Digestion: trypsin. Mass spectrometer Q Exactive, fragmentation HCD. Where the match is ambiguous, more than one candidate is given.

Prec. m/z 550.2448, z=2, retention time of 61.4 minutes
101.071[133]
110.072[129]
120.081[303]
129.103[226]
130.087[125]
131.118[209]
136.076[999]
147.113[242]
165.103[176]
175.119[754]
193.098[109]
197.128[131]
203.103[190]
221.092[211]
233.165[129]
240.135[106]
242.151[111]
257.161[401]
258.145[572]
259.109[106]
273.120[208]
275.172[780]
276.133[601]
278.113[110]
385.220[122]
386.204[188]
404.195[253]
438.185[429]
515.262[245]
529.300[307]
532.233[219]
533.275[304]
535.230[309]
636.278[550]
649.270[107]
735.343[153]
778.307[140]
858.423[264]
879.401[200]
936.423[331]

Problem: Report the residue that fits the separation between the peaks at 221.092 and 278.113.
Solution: A gap of 57.021 fits glycine (G), residue mass 57.021.

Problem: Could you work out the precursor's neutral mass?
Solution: In daltons, 1098.475, from (m/z − 1.00728) × 2.

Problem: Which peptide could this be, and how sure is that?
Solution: {"YGGSVTGGNC[Carbamidomethyl]K": "almost certain"}

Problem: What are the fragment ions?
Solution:
  129.103 y1-18
  130.087 y1-17
  136.076 imm Y
  147.113 y1
  193.098 a2
  221.092 b2
  240.135 internal VTG-18
  258.145 internal VTG
  278.113 b3
  535.230 y5
  636.278 y6
  735.343 y7
  879.401 y9
  936.423 y10

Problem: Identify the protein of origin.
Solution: Triosephosphate isomerase A (tpi1a, Q1MTI4, Danio rerio), residues 208 to 218; it is shared, with other genes numbering 1.

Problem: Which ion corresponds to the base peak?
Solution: m/z: 136.076 | Ion: imm Y | Description: the immonium ion of tyrosine